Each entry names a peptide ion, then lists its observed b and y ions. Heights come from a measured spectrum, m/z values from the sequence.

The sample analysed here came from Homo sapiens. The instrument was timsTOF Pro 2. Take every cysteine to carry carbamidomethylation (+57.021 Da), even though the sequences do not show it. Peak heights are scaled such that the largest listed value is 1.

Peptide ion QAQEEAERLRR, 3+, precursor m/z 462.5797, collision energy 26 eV
200.103 : 0.15 [b2];
300.706 : 0.26 [y4^2];
400.746 : 0.69 [y6^2];
444.304 : 0.18 [y3];
457.204 : 0.44 [b4];
465.267 : 0.93 [y7^2];
529.789 : 1.00 [y8^2];
593.818 : 0.66 [y9^2];
606.310 : 0.29 [b10^2];
629.337 : 0.23 [y10^2];
800.485 : 0.16 [y6];
1055.512 : 0.20 [b9]

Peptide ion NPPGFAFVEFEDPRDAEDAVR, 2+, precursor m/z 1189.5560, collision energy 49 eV
345.224 : 0.81 [y3];
460.251 : 0.37 [y4];
513.246 : 0.59 [b5];
660.331 : 0.20 [y6];
1028.512 : 0.97 [y9];
1106.531 : 0.34 [b10];
1350.600 : 1.00 [b12]

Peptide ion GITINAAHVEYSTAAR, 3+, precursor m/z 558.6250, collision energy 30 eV
246.156 : 0.38 [y2];
272.160 : 0.22 [b3];
317.193 : 0.77 [y3];
418.241 : 0.59 [y4];
505.273 : 0.42 [y5];
517.257 : 0.88 [y9^2];
552.775 : 0.46 [y10^2];
588.294 : 0.55 [y11^2];
645.315 : 1.00 [y12^2];
668.336 : 0.42 [y6];
701.857 : 0.20 [y13^2];
752.381 : 0.42 [y14^2];
797.379 : 0.42 [y7];
896.447 : 0.64 [y8];
1033.506 : 0.86 [y9];
1104.543 : 0.26 [y10];
1175.580 : 0.14 [y11];
1289.623 : 0.11 [y12]

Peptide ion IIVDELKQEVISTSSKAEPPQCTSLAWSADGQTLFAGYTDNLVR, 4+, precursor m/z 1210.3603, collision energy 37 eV
387.271 : 0.29 [y3];
501.314 : 0.64 [y4];
578.293 : 0.14 [y10^2];
616.341 : 0.55 [y5];
634.835 : 0.82 [y11^2];
685.359 : 0.29 [y12^2];
717.389 : 0.69 [y6];
880.452 : 0.45 [y7];
914.447 : 0.55 [y17^2];
937.474 : 0.45 [y8];
986.036 : 0.38 [b18^2];
1007.487 : 0.63 [y18^2];
1008.511 : 0.42 [y9];
1099.547 : 0.47 [y20^2];
1147.118 : 1.00 [b21^2];
1155.579 : 0.37 [y10];
1268.663 : 0.14 [y11];
1277.657 : 0.70 [b23^2];
1369.711 : 0.29 [y12];
1377.715 : 0.30 [b25^2];
1413.234 : 0.29 [b26^2];
1434.685 : 0.15 [y26^2];
1497.770 : 0.67 [y13];
1554.791 : 0.34 [y14]

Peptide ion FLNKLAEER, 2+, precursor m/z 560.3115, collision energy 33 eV
261.160 : 0.58 [b2];
304.162 : 0.89 [y2];
433.204 : 0.68 [y3];
504.241 : 1.00 [y4];
616.382 : 0.23 [b5];
617.325 : 0.47 [y5];
745.420 : 0.18 [y6];
859.463 : 0.98 [y7]

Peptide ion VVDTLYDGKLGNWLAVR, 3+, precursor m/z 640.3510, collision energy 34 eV
345.224 : 0.68 [y3];
415.219 : 0.34 [b4];
458.309 : 1.00 [y4];
528.303 : 0.12 [b5];
528.819 : 0.46 [y9^2];
557.330 : 0.27 [y10^2];
614.844 : 0.40 [y11^2];
644.388 : 0.14 [y5];
696.375 : 0.92 [y12^2];
758.431 : 0.60 [y6];
803.441 : 0.22 [y14^2];
815.452 : 0.50 [y7];
860.954 : 0.67 [y15^2];
910.489 : 0.44 [y16^2];
928.536 : 0.57 [y8];
1228.680 : 0.12 [y11];
1391.743 : 0.11 [y12]

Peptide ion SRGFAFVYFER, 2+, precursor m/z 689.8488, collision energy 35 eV
301.162 : 0.19 [b3];
304.162 : 0.16 [y2];
448.230 : 0.15 [b4];
451.230 : 0.36 [y3];
519.267 : 0.75 [b5];
614.293 : 0.52 [y4];
666.336 : 0.39 [b6];
713.362 : 0.15 [y5];
765.404 : 0.16 [b7];
860.430 : 1.00 [y6];
928.468 : 0.30 [b8];
931.467 : 0.36 [y7];
1135.557 : 0.36 [y9];
1204.579 : 0.73 [b10]

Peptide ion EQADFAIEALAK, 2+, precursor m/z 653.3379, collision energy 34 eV
258.108 : 0.14 [b2];
329.146 : 0.24 [b3];
331.234 : 0.34 [y3];
402.271 : 0.07 [y4];
531.314 : 0.68 [y5];
591.241 : 0.05 [b5];
644.398 : 1.00 [y6];
715.435 : 0.20 [y7];
862.503 : 0.28 [y8];
977.530 : 0.21 [y9];
1048.567 : 0.28 [y10]

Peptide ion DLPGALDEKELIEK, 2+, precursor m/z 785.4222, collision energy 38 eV
276.155 : 0.19 [y2];
389.239 : 0.40 [y3];
454.230 : 1.00 [b5];
502.324 : 0.22 [y4];
567.314 : 0.71 [b6];
759.461 : 0.09 [y6];
939.478 : 0.31 [b9];
1003.531 : 0.33 [y8];
1068.521 : 0.09 [b10];
1116.615 : 0.49 [y9];
1181.605 : 0.22 [b11];
1187.652 : 0.35 [y10];
1244.673 : 0.38 [y11];
1294.689 : 0.35 [b12];
1341.726 : 0.20 [y12]

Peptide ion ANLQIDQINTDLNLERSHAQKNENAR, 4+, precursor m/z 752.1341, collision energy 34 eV
299.171 : 0.32 [b3];
427.230 : 0.61 [b4];
534.271 : 0.64 [y9^2];
540.314 : 0.21 [b5];
655.341 : 0.56 [b6];
655.837 : 1.00 [y11^2];
720.359 : 0.10 [y12^2];
731.379 : 0.12 [y6];
930.475 : 0.41 [y8];
947.978 : 0.10 [y16^2];
998.501 : 0.21 [y17^2];
1055.523 : 0.36 [y18^2];
1112.065 : 0.23 [y19^2];
1233.608 : 0.70 [y21^2];
1290.150 : 0.21 [y22^2]

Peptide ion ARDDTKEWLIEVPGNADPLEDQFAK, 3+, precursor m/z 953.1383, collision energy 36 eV
343.172 : 0.11 [b3];
458.199 : 0.66 [b4];
558.278 : 0.60 [b9^2];
559.247 : 0.42 [b5];
608.304 : 0.13 [y5];
679.341 : 0.47 [b11^2];
701.336 : 0.60 [y13^2];
728.875 : 1.00 [b12^2];
777.402 : 0.35 [b13^2];
871.933 : 0.10 [y16^2];
898.452 : 0.26 [b16^2];
947.483 : 0.22 [y8];
955.966 : 0.38 [b17^2];
1062.510 : 0.49 [y9];
1115.548 : 0.52 [b9];
1200.608 : 0.78 [y21^2];
1247.098 : 0.26 [b22^2];
1304.612 : 0.10 [y12];
1320.632 : 0.59 [b23^2];
1401.664 : 0.11 [y13];
1456.743 : 0.11 [b12];
1500.733 : 0.10 [y14]

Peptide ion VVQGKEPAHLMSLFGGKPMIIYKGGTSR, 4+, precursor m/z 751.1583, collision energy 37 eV
303.172 : 0.32 [y6^2];
327.203 : 0.28 [b3];
384.704 : 0.26 [y7^2];
420.220 : 0.56 [y4];
473.759 : 0.54 [b9^2];
477.242 : 1.00 [y5];
530.301 : 0.42 [b10^2];
563.308 : 0.11 [y10^2];
595.821 : 0.80 [b11^2];
605.337 : 0.35 [y6];
611.834 : 0.26 [y11^2];
639.337 : 0.11 [b12^2];
641.362 : 0.34 [b6];
695.879 : 0.26 [b13^2];
768.400 : 0.12 [y7];
769.413 : 0.47 [b14^2];
806.437 : 0.55 [y15^2];
809.452 : 0.11 [b8];
881.484 : 0.32 [y8];
906.495 : 0.75 [y17^2];
946.510 : 0.53 [b9];
972.016 : 0.51 [y18^2];
994.568 : 0.26 [y9];
1004.529 : 0.61 [b19^2];
1028.558 : 0.41 [y19^2];
1061.071 : 0.22 [b20^2];
1125.609 : 0.10 [y10];
1222.661 : 0.39 [y11];
1277.667 : 0.26 [b12];
1611.868 : 0.24 [y15]

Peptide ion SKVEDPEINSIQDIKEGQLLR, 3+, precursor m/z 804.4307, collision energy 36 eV
422.256 : 1.00 [y7^2];
478.798 : 0.41 [y8^2];
550.267 : 0.80 [b10^2];
559.272 : 0.37 [b5];
586.367 : 0.19 [y5];
600.341 : 0.39 [y10^2];
715.410 : 0.17 [y6];
785.368 : 0.51 [b7];
843.505 : 0.22 [y7];
898.452 : 0.49 [b8];
913.463 : 0.83 [b16^2];
927.010 : 0.51 [y16^2];
984.523 : 0.51 [y17^2];
1012.495 : 0.36 [b9];
1049.045 : 0.49 [y18^2];
1098.579 : 0.17 [y19^2]